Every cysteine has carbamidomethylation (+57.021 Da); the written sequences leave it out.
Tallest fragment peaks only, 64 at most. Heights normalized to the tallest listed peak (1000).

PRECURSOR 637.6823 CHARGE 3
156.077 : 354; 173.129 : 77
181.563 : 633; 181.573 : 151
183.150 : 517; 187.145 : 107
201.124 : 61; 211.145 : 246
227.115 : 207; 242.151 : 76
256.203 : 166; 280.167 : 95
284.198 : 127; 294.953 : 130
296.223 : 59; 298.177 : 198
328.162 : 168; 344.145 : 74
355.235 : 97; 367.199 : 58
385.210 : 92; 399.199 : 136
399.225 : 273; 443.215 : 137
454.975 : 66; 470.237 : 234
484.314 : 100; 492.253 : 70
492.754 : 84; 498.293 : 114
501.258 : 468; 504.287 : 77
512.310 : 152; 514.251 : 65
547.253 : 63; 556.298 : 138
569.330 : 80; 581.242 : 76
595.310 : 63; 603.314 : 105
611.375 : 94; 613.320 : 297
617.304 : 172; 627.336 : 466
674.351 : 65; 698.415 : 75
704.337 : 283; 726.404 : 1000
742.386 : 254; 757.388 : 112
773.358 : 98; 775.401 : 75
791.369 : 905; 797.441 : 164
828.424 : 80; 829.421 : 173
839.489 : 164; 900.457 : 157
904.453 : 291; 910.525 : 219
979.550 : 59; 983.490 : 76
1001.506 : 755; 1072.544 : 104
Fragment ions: y1 at 156.077, y2 at 227.115, y3 at 328.162, y4 at 399.199, y5 at 470.237, y6 at 617.304, y7 at 704.337, y8 at 791.369, y9 at 904.453, y10 at 1001.506, y10++ at 501.258, y11 at 1072.544, b2 at 284.198, b3 at 399.225, b4 at 512.310, b5 at 627.336, b6 at 726.404, b7 at 839.489, b8 at 910.525, y8-H2O at 773.358, y10-H2O at 983.490, y10-H2O++ at 492.253, a2 at 256.203, a4 at 484.314, int LS-CO at 173.129, int PL-CO at 183.150, int LS at 201.124, int PL at 211.145, int PLS-H2O at 280.167, int PLS at 298.177, int DID at 344.145, int PLSS at 385.210, int DIDV at 443.215, int PLSSFA at 603.314, y10-H2O++ M+1 at 492.754
Call: K[Acetyl]IDIDVLAPLSSFAATAH, 99%
Modifications: acetylation on K1 | Molecular formula: C87H139N21O27 | Calculated mass: 1910.0149 Da | Mass error: +5.3 ppm | Bond coverage: 16 of 17 | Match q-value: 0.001 | From protein: Adenylosuccinate lyase (ADE13, Q05911) | Location: 243-260 | Cleavage: one end was not made by the enzyme

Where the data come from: Source organism: Saccharomyces cerevisiae. The sample: material: cells; medium: medium lacking leucine and uracil. Proteolysis was carried out with trypsin. Instrument = Orbitrap Eclipse; fragmentation = HCD.